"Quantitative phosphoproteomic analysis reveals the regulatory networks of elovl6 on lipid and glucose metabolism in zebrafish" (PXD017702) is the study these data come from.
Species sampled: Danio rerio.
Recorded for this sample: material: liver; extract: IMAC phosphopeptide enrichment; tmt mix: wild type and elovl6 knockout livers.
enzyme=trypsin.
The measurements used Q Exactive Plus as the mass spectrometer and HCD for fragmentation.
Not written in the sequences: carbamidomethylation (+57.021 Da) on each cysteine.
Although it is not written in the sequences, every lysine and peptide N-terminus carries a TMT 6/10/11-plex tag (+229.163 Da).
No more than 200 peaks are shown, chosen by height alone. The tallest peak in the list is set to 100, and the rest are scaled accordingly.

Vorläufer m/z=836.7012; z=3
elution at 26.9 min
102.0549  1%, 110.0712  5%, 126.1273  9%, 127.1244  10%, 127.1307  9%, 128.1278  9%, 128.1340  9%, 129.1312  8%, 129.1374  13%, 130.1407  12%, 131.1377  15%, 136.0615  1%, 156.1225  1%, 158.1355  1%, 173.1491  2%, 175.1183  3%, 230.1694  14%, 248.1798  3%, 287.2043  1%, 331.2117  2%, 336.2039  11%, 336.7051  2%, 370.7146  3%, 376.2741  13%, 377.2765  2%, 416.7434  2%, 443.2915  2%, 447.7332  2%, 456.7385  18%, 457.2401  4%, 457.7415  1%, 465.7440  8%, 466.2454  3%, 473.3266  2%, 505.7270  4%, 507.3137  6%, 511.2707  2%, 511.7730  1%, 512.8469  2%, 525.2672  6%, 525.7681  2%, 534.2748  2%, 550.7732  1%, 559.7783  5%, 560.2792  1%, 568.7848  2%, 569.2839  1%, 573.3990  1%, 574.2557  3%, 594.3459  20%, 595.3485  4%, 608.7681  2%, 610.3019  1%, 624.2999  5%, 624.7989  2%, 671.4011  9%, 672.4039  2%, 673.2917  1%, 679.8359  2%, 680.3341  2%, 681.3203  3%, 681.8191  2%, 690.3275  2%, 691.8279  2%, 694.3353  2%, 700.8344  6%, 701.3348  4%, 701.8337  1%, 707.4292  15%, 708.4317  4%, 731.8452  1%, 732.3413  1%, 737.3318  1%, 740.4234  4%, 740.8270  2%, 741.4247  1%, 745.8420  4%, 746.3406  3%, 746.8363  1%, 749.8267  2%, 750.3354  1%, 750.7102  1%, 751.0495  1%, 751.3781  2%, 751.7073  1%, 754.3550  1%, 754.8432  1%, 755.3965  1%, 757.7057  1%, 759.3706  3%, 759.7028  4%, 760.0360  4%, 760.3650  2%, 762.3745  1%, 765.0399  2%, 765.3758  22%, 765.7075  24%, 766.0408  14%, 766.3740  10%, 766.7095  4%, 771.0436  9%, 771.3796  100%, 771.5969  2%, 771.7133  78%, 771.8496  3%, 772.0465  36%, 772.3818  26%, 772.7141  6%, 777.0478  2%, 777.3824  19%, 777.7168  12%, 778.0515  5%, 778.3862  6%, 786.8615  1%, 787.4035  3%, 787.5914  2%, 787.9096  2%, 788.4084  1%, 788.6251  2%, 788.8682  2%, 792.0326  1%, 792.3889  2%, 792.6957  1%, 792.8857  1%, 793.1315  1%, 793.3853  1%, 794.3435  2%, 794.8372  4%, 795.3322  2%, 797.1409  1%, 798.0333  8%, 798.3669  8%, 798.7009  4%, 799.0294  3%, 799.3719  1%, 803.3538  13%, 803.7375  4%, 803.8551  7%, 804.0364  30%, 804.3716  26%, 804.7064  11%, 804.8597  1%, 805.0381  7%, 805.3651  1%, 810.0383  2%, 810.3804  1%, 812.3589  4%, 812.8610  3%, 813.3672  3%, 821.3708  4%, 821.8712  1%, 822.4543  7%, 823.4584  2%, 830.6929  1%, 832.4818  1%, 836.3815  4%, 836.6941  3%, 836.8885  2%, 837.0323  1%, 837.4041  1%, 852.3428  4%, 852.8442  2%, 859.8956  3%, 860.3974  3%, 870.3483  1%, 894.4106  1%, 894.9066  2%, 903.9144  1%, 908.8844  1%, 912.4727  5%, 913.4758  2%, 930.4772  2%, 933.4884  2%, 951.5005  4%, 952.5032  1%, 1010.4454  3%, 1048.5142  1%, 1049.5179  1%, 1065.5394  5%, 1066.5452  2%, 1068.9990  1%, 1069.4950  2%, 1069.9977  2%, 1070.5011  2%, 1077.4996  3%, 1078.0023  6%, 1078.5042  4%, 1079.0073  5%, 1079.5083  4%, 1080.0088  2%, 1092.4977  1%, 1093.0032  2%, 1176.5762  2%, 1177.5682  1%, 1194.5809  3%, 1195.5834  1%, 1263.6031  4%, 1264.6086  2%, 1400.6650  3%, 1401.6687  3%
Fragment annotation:
102.0549	immonium E
110.0712	immonium H
126.1273	reporter
127.1244	reporter
127.1307	reporter
128.1278	reporter
128.1340	reporter
129.1312	reporter
129.1374	reporter
130.1407	reporter
131.1377	reporter
230.1694	intact tag
336.2039	b4++
336.7051	b4++ isotope
370.7146	b5-H3PO4++
376.2741	y1
377.2765	y1 isotope
443.2915	b2
456.7385	b7-H3PO4++
457.2401	b7-H3PO4++ isotope
457.7415	b7-H3PO4++ 2nd isotope
505.7270	b7++
507.3137	y2
525.2672	b8-H3PO4++
525.7681	b8-H3PO4++ isotope
574.2557	b8++
594.3459	y3
595.3485	y3 isotope
608.7681	b9-H3PO4++
671.4011	b4
672.4039	b4 isotope
673.2917	b10-H3PO4++
700.8344	y10-H3PO4++
701.3348	y10-H3PO4++ isotope
701.8337	y10-H3PO4++ 2nd isotope
707.4292	y4
708.4317	y4 isotope
740.4234	b5-H3PO4
741.4247	b5-H3PO4 isotope
749.8267	y10++
750.3354	y10++ isotope
786.8615	y12-H3PO4++
794.8372	b12-H3PO4++
795.3322	b12-H3PO4++ isotope
804.0364	precursor-H3PO4+++
804.3716	precursor-H3PO4+++ isotope
804.7064	precursor-H3PO4+++ 2nd isotope
805.0381	precursor-H3PO4+++ 3rd isotope
821.3708	b5-NH3
822.4543	y5
823.4584	y5 isotope
830.6929	precursor-H2O+++
836.6941	precursor+++
837.0323	precursor+++ isotope
852.3428	b13-H3PO4++
852.8442	b13-H3PO4++ isotope
908.8844	b14-H3PO4++
912.4727	b7-H3PO4
913.4758	b7-H3PO4 isotope
933.4884	y6-H2O
951.5005	y6
952.5032	y6 isotope
1010.4454	b7
1048.5142	y7-NH3
1049.5179	y7-NH3 isotope
1065.5394	y7
1066.5452	y7 isotope
1176.5762	y8-H2O
1194.5809	y8
1195.5834	y8 isotope
1263.6031	y9-H3PO4
1264.6086	y9-H3PO4 isotope
1400.6650	y10-H3PO4
1401.6687	y10-H3PO4 isotope
Plausible peptides:
* GRLDS(ph)GDHS(ph)ENEDISMK | confident
Modifications: phosphorylation on S5 and phosphorylation on S9 | Calculated monoisotopic mass: 2507.0806 Da | Error: +0.4 ppm | Matched intensity: 40% | From protein: PDS5 cohesin-associated factor B (pds5b, A0A0R4IP12) | Organism: Danio rerio | Order not fixed by the main ion series: G1-R2, L3-D4, S5-D7